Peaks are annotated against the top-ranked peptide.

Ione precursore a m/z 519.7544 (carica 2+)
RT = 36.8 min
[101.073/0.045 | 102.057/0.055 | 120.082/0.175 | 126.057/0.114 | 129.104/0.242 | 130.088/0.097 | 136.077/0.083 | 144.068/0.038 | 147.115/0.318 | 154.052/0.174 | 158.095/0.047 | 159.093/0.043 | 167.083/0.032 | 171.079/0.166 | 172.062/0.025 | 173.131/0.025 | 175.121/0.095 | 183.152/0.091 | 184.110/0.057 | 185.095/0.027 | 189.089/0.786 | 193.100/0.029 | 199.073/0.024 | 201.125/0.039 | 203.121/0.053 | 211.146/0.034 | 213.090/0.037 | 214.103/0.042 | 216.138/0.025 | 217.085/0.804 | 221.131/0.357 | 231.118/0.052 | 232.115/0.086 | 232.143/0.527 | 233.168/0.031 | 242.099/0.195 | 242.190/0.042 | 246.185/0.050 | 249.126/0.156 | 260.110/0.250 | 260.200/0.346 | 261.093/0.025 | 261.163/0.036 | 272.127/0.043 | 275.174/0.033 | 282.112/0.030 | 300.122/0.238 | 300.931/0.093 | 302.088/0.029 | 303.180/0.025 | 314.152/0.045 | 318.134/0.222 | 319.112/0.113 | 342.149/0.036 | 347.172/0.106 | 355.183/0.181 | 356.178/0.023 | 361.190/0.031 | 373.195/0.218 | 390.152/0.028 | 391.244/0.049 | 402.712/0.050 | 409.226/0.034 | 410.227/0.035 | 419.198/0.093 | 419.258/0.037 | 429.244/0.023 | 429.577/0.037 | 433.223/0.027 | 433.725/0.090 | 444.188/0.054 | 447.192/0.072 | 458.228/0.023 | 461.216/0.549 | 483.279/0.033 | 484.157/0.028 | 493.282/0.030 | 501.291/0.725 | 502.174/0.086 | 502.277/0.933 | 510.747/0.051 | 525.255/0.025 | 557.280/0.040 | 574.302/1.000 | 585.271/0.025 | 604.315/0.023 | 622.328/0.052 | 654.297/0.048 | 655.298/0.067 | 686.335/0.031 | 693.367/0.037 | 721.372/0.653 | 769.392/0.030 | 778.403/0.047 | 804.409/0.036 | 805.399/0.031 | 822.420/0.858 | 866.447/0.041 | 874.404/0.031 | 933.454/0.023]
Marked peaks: y1 +R 175.121 | y2 +G 232.143 | y3 +D 347.172 | y4 +N 461.216 | y5 +L 574.302 | y6 +F 721.372 | y6++ 361.190 | y7 +T 822.420 | b2 +SE 217.085 | b3 +T 318.134 | y1-NH3 158.095 | y4-NH3 444.188 | y5-NH3 557.280 | y7-H2O 804.409 | y7-NH3 805.399 | y7-H2O++ 402.712 | y8-H2O 933.454 | b2-H2O 199.073 | b3-H2O 300.122 | b4-H2O 447.192 | a2 189.089 | precursor-H2O++ 510.747 | internal-TF-CO 221.131 | internal-TF-H2O 231.118 | internal-FL-CO 233.168 | internal-TF 249.126 | internal-FL 261.163 | Imm-E 102.057 | Imm-F 120.082
Top hit: SETFLNDGR (99%)
Modified residues: none | Molecular formula: C43H67N13O17 | Explained intensity: 53% | Backbone bonds with an ion: 7 of 8 | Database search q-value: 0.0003 | Measured neutral mass: 1037.494 Da

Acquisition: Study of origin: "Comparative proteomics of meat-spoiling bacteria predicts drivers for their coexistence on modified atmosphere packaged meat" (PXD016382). The sample: material: bacterial cells; medium: meat simulation medium; time: exponential growth phase. The protease here was trypsin. Spectra were recorded on Q Exactive HF-X using HCD fragmentation.